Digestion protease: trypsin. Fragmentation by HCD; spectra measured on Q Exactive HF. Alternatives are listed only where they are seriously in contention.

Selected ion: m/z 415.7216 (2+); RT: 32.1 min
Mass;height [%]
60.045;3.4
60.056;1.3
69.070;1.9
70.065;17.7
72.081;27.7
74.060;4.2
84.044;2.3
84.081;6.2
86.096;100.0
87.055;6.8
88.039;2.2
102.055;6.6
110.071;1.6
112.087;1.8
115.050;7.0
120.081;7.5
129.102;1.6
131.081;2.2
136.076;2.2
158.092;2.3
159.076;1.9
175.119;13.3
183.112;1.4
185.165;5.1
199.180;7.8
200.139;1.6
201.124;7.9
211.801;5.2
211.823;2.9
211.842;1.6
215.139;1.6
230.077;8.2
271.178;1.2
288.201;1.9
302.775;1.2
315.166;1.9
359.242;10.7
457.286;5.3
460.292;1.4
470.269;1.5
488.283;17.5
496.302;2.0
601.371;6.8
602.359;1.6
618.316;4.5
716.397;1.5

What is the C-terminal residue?
The residue is arginine (R).

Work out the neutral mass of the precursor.
The expression (m/z − 1.00728) × 2 evaluates to 829.429 Da.

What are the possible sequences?
NDLAELR
Confidence: 95%

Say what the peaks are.
86.096,imm. L/I
488.283,y4+
175.119,y1+
230.077,b2+
601.371,y5+
87.055,a1+
102.055,imm. E
84.044,imm. E-H2O
158.092,y1-NH3+
88.039,imm. D
288.201,y2+
315.166,a3+
112.087,imm. R-NH3
716.397,y6+
470.269,y4-H2O+
271.178,y2-NH3+

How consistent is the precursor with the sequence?
Error -0.9 ppm vs. calculated m/z 415.7220.